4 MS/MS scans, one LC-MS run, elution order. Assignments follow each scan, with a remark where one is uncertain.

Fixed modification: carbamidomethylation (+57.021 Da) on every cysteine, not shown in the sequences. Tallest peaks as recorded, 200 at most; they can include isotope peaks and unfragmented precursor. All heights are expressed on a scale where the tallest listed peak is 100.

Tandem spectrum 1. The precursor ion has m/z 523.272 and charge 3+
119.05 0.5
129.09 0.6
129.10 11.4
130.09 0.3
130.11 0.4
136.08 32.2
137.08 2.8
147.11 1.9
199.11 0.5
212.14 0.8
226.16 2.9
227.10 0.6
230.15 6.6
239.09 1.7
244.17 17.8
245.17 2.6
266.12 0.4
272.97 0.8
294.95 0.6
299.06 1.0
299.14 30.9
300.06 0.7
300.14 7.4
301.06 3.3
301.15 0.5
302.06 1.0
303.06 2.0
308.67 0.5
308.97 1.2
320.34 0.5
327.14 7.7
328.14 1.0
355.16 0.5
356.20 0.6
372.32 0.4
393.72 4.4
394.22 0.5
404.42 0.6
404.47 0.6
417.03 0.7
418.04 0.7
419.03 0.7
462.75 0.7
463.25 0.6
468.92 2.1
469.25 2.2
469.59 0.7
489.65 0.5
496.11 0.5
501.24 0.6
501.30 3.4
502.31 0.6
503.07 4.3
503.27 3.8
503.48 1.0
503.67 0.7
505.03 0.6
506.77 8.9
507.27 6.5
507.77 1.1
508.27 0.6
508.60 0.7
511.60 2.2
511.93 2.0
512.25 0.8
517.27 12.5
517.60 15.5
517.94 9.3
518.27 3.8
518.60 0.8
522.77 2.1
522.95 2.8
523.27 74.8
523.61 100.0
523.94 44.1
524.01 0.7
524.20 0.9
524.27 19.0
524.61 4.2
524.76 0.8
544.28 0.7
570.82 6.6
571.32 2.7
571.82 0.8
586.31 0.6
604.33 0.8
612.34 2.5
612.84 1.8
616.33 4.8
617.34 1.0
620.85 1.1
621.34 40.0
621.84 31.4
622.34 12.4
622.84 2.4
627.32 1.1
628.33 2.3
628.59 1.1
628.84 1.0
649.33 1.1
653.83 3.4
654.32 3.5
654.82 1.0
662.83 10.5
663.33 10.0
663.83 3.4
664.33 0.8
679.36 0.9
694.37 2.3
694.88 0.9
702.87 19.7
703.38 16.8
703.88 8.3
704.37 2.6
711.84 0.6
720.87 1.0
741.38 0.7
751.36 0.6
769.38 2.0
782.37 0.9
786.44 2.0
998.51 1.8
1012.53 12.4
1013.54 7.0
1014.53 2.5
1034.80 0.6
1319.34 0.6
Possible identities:
- YYTKPQ(+0.98)GLDKEPK | 99%
Elemental formula: C72H110N16O23
Calculated mass: 1566.7930 Da
Bonds covered: 9 of 12
Order not shown by the fragments: P5-Q6, G7-L8, K10-E11
Labelled peaks: y1-H2O at 129.10; y1-NH3 at 130.09; y1-H2O iso1 at 130.11; imm(Y) at 136.08; imm(Y) iso1 at 137.08; y1 at 147.11; int(PQ(+0.98)-CO) at 199.11; int(TK-H2O) at 212.14; y2-H2O at 226.16; int(PQ(+0.98)) at 227.10; int(TK) at 230.15; y2 at 244.17; y2 iso1 at 245.17; a2 at 299.14; a2 iso1 at 300.14; a2 iso2 at 301.15; y5²⁺ at 308.67; b2 at 327.14; b2 iso1 at 328.14; y6-H2O²⁺ at 356.20; y7²⁺ at 393.72; y7²⁺ iso1 at 394.22; y12³⁺ at 468.92; y12³⁺ iso1 at 469.25; y4 at 501.30; y9²⁺ at 506.77; y9²⁺ iso1 at 507.27; y9²⁺ iso2 at 507.77; y9²⁺ iso3 at 508.27; precursor-H2O³⁺ at 517.27; precursor-H2O³⁺ iso1 at 517.60; precursor-H2O³⁺ iso2 at 517.94; precursor-H2O³⁺ iso3 at 518.27; precursor³⁺ at 523.27; precursor³⁺ iso1 at 523.61; precursor³⁺ iso2 at 523.94; precursor³⁺ iso3 at 524.27; y10²⁺ at 570.82; y10²⁺ iso1 at 571.32; y10²⁺ iso2 at 571.82; y11-H2O²⁺ at 612.34; y11-H2O²⁺ iso1 at 612.84; y5 at 616.33; y5 iso1 at 617.34; y11²⁺ at 621.34; y11²⁺ iso1 at 621.84; y11²⁺ iso2 at 622.34; y11²⁺ iso3 at 622.84; b11-H2O²⁺ at 653.83; b11-NH3²⁺ at 654.32; b11-NH3²⁺ iso1 at 654.82; b11²⁺ at 662.83; b11²⁺ iso1 at 663.33; b11²⁺ iso2 at 663.83; b11²⁺ iso3 at 664.33; y12-NH3²⁺ at 694.37; y12²⁺ at 702.87; y12²⁺ iso1 at 703.38; y12²⁺ iso2 at 703.88; y12²⁺ iso3 at 704.37; b6 at 782.37; y7 at 786.44; y9 at 1012.53

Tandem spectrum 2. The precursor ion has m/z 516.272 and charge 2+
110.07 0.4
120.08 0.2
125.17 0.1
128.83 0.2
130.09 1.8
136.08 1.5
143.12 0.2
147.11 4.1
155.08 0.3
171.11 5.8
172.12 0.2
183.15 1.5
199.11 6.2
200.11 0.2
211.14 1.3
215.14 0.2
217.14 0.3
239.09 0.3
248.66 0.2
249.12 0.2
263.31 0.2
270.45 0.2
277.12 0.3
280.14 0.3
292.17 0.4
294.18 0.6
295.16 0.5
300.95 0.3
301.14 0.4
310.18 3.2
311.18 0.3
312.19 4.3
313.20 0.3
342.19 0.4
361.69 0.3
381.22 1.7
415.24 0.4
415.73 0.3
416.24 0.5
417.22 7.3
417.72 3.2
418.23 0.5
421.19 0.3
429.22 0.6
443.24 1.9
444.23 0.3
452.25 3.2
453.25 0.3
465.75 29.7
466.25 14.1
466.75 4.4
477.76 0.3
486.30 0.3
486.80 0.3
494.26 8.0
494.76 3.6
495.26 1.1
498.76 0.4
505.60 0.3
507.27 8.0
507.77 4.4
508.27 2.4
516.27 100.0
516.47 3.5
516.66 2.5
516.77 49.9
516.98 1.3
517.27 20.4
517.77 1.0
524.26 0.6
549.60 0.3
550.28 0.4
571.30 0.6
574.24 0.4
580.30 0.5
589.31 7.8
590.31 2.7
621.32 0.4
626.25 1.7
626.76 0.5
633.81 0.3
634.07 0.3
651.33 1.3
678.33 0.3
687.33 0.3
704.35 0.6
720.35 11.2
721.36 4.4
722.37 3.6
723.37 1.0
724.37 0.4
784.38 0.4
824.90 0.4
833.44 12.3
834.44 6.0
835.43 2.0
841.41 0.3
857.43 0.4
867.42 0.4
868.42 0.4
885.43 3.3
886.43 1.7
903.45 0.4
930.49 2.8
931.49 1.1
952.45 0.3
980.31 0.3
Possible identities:
- TPLMHAAYK | 99%
Elemental formula: C47H74N12O12S
Calculated mass: 1030.5270 Da
Bonds covered: 8 of 8
Order not shown by the fragments: none
Labelled peaks: imm(H) at 110.07; y1-NH3 at 130.09; imm(Y) at 136.08; y1 at 147.11; a2 at 171.11; a2 iso1 at 172.12; int(PL-CO) at 183.15; b2 at 199.11; b2 iso1 at 200.11; int(PL) at 211.14; int(HAA) at 280.14; y2-H2O at 292.17; b3-H2O at 294.18; y5²⁺ at 295.16; y2 at 310.18; y2 iso1 at 311.18; b3 at 312.19; b3 iso1 at 313.20; int(PLM) at 342.19; b7²⁺ at 361.69; y3 at 381.22; a4 at 415.24; y7²⁺ at 417.22; y7²⁺ iso1 at 417.72; y7²⁺ iso2 at 418.23; b4 at 443.24; y4 at 452.25; y4 iso1 at 453.25; y8²⁺ at 465.75; y8²⁺ iso1 at 466.25; y8²⁺ iso2 at 466.75; precursor-H2O²⁺ at 507.27; precursor-H2O²⁺ iso1 at 507.77; precursor-H2O²⁺ iso2 at 508.27; precursor²⁺ at 516.27; precursor²⁺ iso1 at 516.77; precursor²⁺ iso2 at 517.27; precursor²⁺ iso3 at 517.77; int(PLMHA) at 550.28; b5 at 580.30; y5 at 589.31; y5 iso1 at 590.31; int(PLMHAA) at 621.32; b6 at 651.33; b7-H2O at 704.35; y6 at 720.35; y6 iso1 at 721.36; y7 at 833.44; y7 iso1 at 834.44; a8 at 857.43; b8-H2O at 867.42; b8-H2O iso1 at 868.42; b8 at 885.43; b8 iso1 at 886.43; y8 at 930.49; y8 iso1 at 931.49

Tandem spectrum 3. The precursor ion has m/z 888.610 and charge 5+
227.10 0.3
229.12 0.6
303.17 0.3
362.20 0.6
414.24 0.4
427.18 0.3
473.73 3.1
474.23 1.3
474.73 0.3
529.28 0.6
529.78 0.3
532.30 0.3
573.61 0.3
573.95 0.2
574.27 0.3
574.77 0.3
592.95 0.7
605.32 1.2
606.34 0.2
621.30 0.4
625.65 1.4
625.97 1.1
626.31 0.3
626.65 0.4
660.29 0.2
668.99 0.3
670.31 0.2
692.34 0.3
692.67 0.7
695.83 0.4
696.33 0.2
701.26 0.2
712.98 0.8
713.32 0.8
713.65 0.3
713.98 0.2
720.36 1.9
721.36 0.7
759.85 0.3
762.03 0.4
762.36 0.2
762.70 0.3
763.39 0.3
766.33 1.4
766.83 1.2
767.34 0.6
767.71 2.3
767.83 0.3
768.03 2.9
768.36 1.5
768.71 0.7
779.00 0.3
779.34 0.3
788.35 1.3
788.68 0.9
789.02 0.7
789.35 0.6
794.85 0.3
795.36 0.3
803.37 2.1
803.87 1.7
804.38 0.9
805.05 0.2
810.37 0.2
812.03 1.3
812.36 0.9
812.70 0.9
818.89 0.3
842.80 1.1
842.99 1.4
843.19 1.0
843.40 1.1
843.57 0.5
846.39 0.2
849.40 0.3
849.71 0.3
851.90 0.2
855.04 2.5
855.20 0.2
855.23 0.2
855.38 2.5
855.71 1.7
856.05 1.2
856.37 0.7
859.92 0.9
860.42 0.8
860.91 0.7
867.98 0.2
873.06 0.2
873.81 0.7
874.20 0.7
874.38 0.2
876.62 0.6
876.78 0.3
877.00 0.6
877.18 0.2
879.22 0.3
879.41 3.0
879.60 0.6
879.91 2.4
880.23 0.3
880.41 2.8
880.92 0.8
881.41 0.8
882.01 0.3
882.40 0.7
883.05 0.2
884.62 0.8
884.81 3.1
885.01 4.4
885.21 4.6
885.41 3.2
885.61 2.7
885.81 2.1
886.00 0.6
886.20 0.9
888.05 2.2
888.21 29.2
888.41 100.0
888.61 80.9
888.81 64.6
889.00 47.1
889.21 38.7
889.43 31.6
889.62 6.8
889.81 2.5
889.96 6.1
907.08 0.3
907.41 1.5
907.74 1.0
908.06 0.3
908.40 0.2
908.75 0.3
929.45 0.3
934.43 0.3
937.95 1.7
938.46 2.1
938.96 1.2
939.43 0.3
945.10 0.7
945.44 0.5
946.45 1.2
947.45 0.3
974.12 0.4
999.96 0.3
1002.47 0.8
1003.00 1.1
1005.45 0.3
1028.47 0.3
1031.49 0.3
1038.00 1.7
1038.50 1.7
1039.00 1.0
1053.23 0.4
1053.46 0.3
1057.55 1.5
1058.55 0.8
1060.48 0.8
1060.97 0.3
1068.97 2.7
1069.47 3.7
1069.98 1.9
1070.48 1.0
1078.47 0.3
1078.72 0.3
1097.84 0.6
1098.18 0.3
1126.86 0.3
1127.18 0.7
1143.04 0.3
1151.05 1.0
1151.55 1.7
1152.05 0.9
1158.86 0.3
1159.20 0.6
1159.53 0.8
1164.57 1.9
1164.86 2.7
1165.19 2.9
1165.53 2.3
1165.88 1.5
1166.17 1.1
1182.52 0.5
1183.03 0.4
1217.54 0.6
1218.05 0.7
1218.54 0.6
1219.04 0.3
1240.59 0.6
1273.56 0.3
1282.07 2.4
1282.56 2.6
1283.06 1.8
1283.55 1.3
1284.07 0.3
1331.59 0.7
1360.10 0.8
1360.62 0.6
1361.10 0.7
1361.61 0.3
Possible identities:
- (+42.01)-EENHGKLDVNSNCVNEEQPEAEVGISQKDSNPEDSGEGKK | 90%
Elemental formula: C179H284N54O76S
Calculated mass: 4437.9739 Da
Bonds covered: 17 of 39
Order not shown by the fragments: E1-D8, V9-V14, N15-E17, P19-E20, V23-G24, K28-D29, S35-K40
Labelled peaks: y6²⁺ at 303.17; int(GKLD) at 414.24; int(PEAE) at 427.18; y9²⁺ at 473.73; y9²⁺ iso1 at 474.23; y9²⁺ iso2 at 474.73; y16³⁺ at 573.61; y16³⁺ iso1 at 573.95; y11²⁺ at 574.27; y6 at 605.32; y18³⁺ at 625.65; y20³⁺ at 692.34; y20³⁺ iso1 at 692.67; y13²⁺ at 695.83; y13²⁺ iso1 at 696.33; y7 at 720.36; y7 iso1 at 721.36; y14²⁺ at 759.85; y22³⁺ at 767.71; y15-NH3²⁺ at 794.85; y15-NH3²⁺ iso1 at 795.36; y15²⁺ at 803.37; y15²⁺ iso1 at 803.87; y15²⁺ iso2 at 804.38; y23³⁺ at 810.37; y8 at 849.40; y16²⁺ at 859.92; y16²⁺ iso1 at 860.42; y16²⁺ iso2 at 860.91; y17-H2O²⁺ at 879.41; y17-H2O²⁺ iso1 at 879.91; y17-H2O²⁺ iso2 at 880.41; precursor-H2O⁵⁺ at 885.01; precursor-NH3⁵⁺ at 885.21; precursor-NH3⁵⁺ iso1 at 885.41; precursor-NH3⁵⁺ iso2 at 885.61; precursor-NH3⁵⁺ iso3 at 885.81; y18-NH3²⁺ at 929.45; y26³⁺ at 934.43; y18²⁺ at 937.95; y18²⁺ iso1 at 938.46; y18²⁺ iso2 at 938.96; y9 at 946.45; y9 iso1 at 947.45; y19²⁺ at 1002.47; y20²⁺ at 1038.00; y20²⁺ iso1 at 1038.50; y20²⁺ iso2 at 1039.00; y10 at 1060.48; b30³⁺ at 1127.18; y22²⁺ at 1151.05; y22²⁺ iso1 at 1151.55; y22²⁺ iso2 at 1152.05; y32³⁺ at 1158.86

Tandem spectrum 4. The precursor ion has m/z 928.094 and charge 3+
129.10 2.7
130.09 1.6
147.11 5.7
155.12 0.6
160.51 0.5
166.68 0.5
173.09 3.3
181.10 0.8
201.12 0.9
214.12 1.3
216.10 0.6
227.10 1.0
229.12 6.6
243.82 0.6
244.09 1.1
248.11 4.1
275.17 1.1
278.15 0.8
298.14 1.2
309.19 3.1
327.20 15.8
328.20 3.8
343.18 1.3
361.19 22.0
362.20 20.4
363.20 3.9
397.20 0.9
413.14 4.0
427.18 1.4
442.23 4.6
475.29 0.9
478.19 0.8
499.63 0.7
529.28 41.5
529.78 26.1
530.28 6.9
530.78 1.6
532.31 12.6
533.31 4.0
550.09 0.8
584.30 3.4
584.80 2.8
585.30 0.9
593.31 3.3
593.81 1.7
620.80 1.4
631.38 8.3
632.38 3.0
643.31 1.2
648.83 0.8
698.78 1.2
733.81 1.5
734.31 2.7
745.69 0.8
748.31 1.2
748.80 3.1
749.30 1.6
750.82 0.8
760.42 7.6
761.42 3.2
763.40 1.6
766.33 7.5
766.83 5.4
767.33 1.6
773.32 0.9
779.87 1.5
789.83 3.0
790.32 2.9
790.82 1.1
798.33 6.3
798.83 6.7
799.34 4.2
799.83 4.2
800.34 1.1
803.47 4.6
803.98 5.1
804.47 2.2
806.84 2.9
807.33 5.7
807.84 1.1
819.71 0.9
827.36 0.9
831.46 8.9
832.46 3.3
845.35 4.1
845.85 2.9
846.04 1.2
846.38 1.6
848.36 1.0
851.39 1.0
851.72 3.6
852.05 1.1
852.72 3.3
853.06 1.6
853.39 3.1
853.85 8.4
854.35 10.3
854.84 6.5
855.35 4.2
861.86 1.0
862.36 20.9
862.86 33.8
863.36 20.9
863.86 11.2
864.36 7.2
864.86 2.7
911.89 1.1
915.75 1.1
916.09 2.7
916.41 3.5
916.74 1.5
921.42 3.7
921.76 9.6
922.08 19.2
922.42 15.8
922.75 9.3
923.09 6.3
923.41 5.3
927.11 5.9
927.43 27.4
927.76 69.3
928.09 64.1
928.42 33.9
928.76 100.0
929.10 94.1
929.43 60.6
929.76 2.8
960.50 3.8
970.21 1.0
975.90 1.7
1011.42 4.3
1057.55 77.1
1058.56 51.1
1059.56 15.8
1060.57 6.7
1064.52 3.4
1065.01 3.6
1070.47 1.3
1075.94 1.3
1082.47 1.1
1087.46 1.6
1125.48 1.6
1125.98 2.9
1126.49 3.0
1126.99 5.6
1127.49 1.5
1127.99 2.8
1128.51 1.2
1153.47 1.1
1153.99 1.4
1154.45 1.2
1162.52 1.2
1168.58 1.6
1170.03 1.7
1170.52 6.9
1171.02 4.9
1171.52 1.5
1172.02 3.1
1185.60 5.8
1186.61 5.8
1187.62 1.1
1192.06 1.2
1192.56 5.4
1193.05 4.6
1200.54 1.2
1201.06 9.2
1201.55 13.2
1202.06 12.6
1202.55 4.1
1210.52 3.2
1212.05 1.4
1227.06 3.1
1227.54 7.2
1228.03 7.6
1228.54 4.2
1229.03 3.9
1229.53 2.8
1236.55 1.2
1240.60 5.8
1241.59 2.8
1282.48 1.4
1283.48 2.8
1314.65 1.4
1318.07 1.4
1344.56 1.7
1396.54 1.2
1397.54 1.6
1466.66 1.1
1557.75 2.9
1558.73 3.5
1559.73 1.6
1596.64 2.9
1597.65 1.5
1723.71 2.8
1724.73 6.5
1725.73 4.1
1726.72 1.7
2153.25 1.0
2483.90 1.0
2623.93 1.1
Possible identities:
- HGKLDVNSNCVN(+0.98)EEQPEAEVGISQK | 50%
- HGKLDVN(+0.98)SNCVNEEQPEAEVGISQK | 20%
- HGKLDVNSN(+0.98)CVNEEQPEAEVGISQK | 15%
- none of these | 15%
Labelled peaks under the best match: y1-H2O at 129.10; y1-NH3 at 130.09; y1 at 147.11; y3-NH3²⁺ at 173.09; int(IS) at 201.12; int(VN) at 214.12; int(SQ) at 216.10; int(PE) at 227.10; int(LD) at 229.12; y2 at 275.17; int(PEA) at 298.14; y3 at 362.20; int(PEAE) at 427.18; int(LDVN) at 442.23; y4 at 475.29; y10²⁺ at 529.28; y10²⁺ iso1 at 529.78; y10²⁺ iso2 at 530.28; y10²⁺ iso3 at 530.78; y5 at 532.31; y5 iso1 at 533.31; y11-H2O²⁺ at 584.30; y11-H2O²⁺ iso1 at 584.80; y11²⁺ at 593.31; y11²⁺ iso1 at 593.81; y6 at 631.38; y6 iso1 at 632.38; y12-H2O²⁺ at 648.83; y7 at 760.42; y7 iso1 at 761.42; y14²⁺ at 779.87; y8 at 831.46; y8 iso1 at 832.46; b16²⁺ at 911.89; precursor-H2O³⁺ at 922.08; precursor-H2O³⁺ iso1 at 922.42; precursor-H2O³⁺ iso2 at 922.75; precursor-H2O³⁺ iso3 at 923.09; y9 at 960.50; y10 at 1057.55; y10 iso1 at 1058.56; y10 iso2 at 1059.56; y10 iso3 at 1060.57; b20²⁺ at 1125.98; y11-NH3 at 1168.58; y11 at 1185.60; y12 at 1314.65; y14 at 1558.73; y14 iso1 at 1559.73

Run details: organism=Homo sapiens. Fragmentation mode: HCD.